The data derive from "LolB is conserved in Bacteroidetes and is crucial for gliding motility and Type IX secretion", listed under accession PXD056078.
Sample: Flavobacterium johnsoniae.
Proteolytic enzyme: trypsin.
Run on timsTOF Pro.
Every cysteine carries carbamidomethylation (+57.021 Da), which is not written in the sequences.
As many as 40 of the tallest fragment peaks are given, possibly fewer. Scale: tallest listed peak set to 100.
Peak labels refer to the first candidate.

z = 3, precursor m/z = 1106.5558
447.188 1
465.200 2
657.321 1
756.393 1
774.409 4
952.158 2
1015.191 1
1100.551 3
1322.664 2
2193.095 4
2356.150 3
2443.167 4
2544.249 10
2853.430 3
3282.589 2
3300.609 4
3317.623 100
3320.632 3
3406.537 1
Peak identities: y19 at 2193.095; y20 +Y at 2356.150; y21 +S at 2443.167; y22 +T at 2544.249; y25 +PLV at 2853.430; b4 at 465.200; b7 +PLV at 774.409; b4-H2O at 447.188; b6-H2O at 657.321; b7-H2O at 756.393; parent-H2O+++ at 1100.551; parent at 3317.623
Top candidate: EFSTPLVTSYGNPELRPQFTNSVEVNYTK 60%; alternatively other 40%